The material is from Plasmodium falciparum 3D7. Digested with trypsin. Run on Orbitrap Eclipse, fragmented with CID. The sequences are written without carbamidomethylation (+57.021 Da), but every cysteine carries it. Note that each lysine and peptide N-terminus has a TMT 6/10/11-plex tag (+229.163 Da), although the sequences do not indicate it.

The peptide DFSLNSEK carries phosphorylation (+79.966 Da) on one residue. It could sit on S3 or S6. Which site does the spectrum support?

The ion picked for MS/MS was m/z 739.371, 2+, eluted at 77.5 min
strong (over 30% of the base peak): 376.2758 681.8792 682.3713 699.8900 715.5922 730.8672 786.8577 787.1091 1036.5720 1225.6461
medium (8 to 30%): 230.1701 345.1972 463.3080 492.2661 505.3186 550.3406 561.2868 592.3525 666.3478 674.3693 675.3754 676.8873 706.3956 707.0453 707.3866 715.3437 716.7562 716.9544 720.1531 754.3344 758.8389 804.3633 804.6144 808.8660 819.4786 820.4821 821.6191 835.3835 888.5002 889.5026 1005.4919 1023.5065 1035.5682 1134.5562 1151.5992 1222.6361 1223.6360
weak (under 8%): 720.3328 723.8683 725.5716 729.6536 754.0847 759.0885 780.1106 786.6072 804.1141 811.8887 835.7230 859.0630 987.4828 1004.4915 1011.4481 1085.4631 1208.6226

Fits S3, not S6: y3 at 592.3525, y4 at 706.3956 and y5 at 819.4786. Result: site S3, DFS(ph)LNSEK.

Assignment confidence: firm
Peak assignments:
230.1701	cleaved tag
345.1972	b1
376.2758	y1
492.2661	b2
505.3186	y2
561.2868	b3-H3PO4
592.3525	y3
674.3693	b4-H3PO4
706.3956	y4
754.3344	b4-H2O
819.4786	y5
888.5002	y6-H3PO4
1004.4915	b7-H3PO4
1035.5682	y7-H3PO4